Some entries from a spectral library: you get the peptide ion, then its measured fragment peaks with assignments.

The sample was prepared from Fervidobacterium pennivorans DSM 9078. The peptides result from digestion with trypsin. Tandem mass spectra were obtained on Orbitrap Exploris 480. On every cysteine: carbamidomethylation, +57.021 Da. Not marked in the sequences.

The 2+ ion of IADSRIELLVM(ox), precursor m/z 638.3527
120.081 100
129.066 9
129.102 21
133.043 21
136.075 80
142.123 9
147.112 7
157.134 7 a2
166.053 89 y1
175.119 28
181.061 8
181.097 8
185.164 6
186.089 7
187.144 16
201.122 15 y2-CH4SO
215.137 14
221.128 13
226.544 49
226.575 8
235.108 11
237.123 11
265.121 43 y2
272.070 25
276.101 16
280.110 6
423.132 10
431.738 16
458.248 9
501.242 8
546.285 7 y9 2+
592.233 12
633.324 7
648.314 9
656.401 9
702.850 24
703.356 33
705.335 11
706.329 11
735.343 31
736.337 14
758.377 12
758.865 14
767.383 13
769.495 11
785.409 20 b7
803.426 8
820.337 16
821.348 21
848.412 17
848.911 24
863.467 9
898.508 39 b8
898.941 7
899.455 25
955.426 31
960.463 8
968.420 10
983.600 18
1011.580 57 b9
1026.624 8
1027.604 9
1082.661 20 a10
1110.652 23 b10
Conf.: 99%

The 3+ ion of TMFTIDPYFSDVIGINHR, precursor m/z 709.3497
120.081 99 imm. F
129.102 59
130.086 10
136.076 100 imm. Y
143.118 38 int(IG-CO)
147.113 25
157.097 93
159.092 12
171.113 30 int(IG)
173.128 12
175.119 15 y1
183.113 13
185.092 9 int(DP-CO)
187.144 15 int(TI-CO)
197.129 9 int(TI-H2O)
200.139 16 int(IN-CO)
201.124 12
205.100 97 a2
211.107 8
213.086 10 int(DP)
215.139 16 int(TI)
221.128 19 int(FT-CO)
226.155 12
226.553 43
228.134 34 int(IN)
231.115 10 int(FT-H2O)
233.096 52 b2
233.129 21 int(PY-CO)
235.109 11 int(FS)
242.150 14
243.132 11
249.124 26 int(FT)
258.146 10
261.125 19 int(PY)
276.155 10
300.155 27
330.166 10 int(TID)
376.148 13 int(DPY)
426.221 19 y3
477.232 9 int(FTID)
538.249 8
579.306 13 y10 2+
596.328 56 y5
609.286 11
610.250 16 int(PYFSD)
727.376 13
766.880 9 y13 2+
772.351 15
778.896 17
783.926 8
784.420 12
788.497 13
808.481 20 y7
859.524 21
860.539 9
923.509 18 y8
1006.592 26
1010.538 58 y9
1119.672 9
1157.603 41 y10
1320.677 17 y11
1331.637 9
1417.724 37 y12
1556.785 13
Conf.: 99%

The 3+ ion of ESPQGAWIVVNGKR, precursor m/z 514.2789
120.081 23
126.055 21
129.102 20
130.066 9
136.076 13
144.066 7
147.113 6
159.092 34 imm. W
160.079 10
171.076 33
171.149 5
175.119 24 y1
186.088 5 int(QG)
187.086 7
189.087 31 a2
198.124 10 int(PQ-CO)
199.071 21 b2-H2O
201.124 6
217.082 12 b2
221.129 10
226.119 39 int(PQ)
226.553 26
248.161 6
249.124 6
257.128 7
258.123 5 int(AW)
272.175 8 int(WI-CO)
283.140 14 int(PQG)
287.178 12 y5 2+
300.170 7 int(WI)
315.145 18 int(GAW)
336.709 9 y6 2+
354.178 19 int(PQGA)
360.236 18 y3
375.698 6
426.177 7
428.235 7
436.580 7
442.255 15 y12 3+
457.252 10 y4-NH3
474.278 59 y4
481.206 5 b5-H2O
486.290 6 y8 2+
512.263 10
523.234 6
540.257 34 int(PQGAW)
550.323 12 y10 2+
556.320 9 y5-NH3
573.347 100 y5
605.347 6
605.842 10 y11-NH3 2+
614.352 7 y11 2+
625.345 7
636.313 7
645.359 9
653.342 32 int(PQGAWI)
655.386 9 y6-NH3
662.878 16 y12 2+
672.415 88 y6
752.409 11
785.500 38 y7
932.462 6
971.575 17 y8
1099.641 25 y10
Conf.: 99%

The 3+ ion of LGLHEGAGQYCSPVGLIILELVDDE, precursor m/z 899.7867
120.081 39
129.102 19
130.050 18 y1-H2O
133.043 12 imm. C(cam)
136.075 61 imm. Y
147.113 13
148.060 100 y1
159.092 12
169.133 23 int(PV-CO)
185.055 26
185.165 17 int(LV-CO)
197.128 16 int(PV)
199.180 15 int(LI-CO)
201.087 15
203.066 28 int(DD-CO)
213.159 19 int(LV)
215.102 12 int(VD)
215.138 14 int(LE-CO)
226.532 23
226.564 73
227.175 20 int(LI)
231.060 48 int(DD)
243.133 30 int(LE)
244.164 21
245.077 29 y2-H2O
254.150 17 int(PVG)
263.087 71 y2
284.197 11 b3
314.171 16
318.182 15
330.129 14 int(VDD)
356.217 28 int(ILE)
360.103 16 y3-H2O
367.234 18 int(PVGL)
378.113 42 y3
443.213 11 int(LVDD)
469.301 16 int(IILE)
477.183 15 y4
480.317 11 int(PVGLI)
491.196 14
590.266 14 y5
616.374 13
641.398 11
678.358 12 b7
735.359 19
735.847 14
750.361 12
763.854 47 b15 2+
806.396 22
811.397 16 b16-H2O 2+
811.895 22 b16-H2O 2+ isotope
820.398 72 b16 2+
835.528 13
863.438 49 b9
867.938 11 b17-H2O 2+
876.940 59 b17 2+
933.483 29 b18 2+
998.511 12 a10
1026.492 27 b10
1186.531 20 b11
1255.549 16 b12-H2O
1273.555 32 b12
1469.698 17
1639.788 15 b16
Conf.: 99%

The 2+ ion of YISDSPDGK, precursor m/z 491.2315
120.081 2
129.103 30 y1-H2O
130.087 6 y1-NH3
136.076 100 imm. Y
147.113 11 y1
158.092 2
166.062 2
175.119 9
178.054 6
181.111 2
185.092 2 int(SP)
186.124 2 y2-H2O
192.077 3
197.129 2
197.165 2
201.124 2 int(IS)
203.068 2 int(SD)
204.135 18 y2
209.104 15
210.026 3
213.088 4 int(PD)
217.119 2
221.130 4
225.124 1
226.120 3
226.155 4
226.538 6
226.570 4
244.132 3
244.166 41
249.161 74 a2
253.131 3
257.161 2
260.198 2
270.108 2 int(PDG)
277.155 7 b2
288.120 1
290.099 3 int(SDS)
300.120 3 int(DSP)
311.137 2
319.161 3 y3
339.204 1
343.208 2
357.215 2
372.167 5
398.206 5 y4-H2O
416.215 24 y4
445.316 2
473.237 2
485.235 4 y5-H2O
503.248 23 y5
516.356 2
559.200 2
618.275 5 y6
630.385 1
676.335 3
687.297 6 y7-H2O
705.307 63 y7
740.328 4
767.445 2
789.421 2
818.391 7 y8
825.355 2
853.420 2
Conf.: 99%